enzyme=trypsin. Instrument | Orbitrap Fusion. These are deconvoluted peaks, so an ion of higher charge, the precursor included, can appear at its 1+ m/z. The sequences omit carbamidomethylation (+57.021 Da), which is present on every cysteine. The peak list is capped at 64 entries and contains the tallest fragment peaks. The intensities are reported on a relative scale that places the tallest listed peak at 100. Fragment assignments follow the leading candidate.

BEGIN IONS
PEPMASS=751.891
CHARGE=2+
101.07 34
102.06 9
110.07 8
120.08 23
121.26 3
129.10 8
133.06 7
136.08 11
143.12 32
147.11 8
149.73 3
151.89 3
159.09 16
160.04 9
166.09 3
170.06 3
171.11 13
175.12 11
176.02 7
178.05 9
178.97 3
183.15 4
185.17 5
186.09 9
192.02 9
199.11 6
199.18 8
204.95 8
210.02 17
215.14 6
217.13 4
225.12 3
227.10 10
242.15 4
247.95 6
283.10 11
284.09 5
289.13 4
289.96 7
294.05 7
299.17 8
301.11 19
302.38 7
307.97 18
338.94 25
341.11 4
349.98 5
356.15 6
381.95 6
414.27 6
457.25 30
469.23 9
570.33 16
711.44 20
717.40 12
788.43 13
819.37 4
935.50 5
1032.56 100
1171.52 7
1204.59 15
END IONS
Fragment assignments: 175.12 is y1 +R, 457.25 is y4 +GPQ, 570.33 is y5 +L, 717.40 is y6 +F, 788.43 is y7 +A, 935.50 is y8 +F, 1032.56 is y9 +P, 1204.59 is y11 +GD, 171.11 is b2 +GL, 299.17 is b3 +Q, 143.12 is a2, 186.09 is internal QG, 242.15 is internal LQ, 301.11 is internal QGD, 101.07 is imm. Q, 120.08 is imm. F
Rank 1: GLQGDPFAFLGPQR
How sure: almost certain
Next best: n/a
Modified residues: none | Intensity explained: 50% | Bond coverage: 9 of 13 | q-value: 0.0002 | Stretches of unproven order: G1-L2, G4-D5, G11-Q13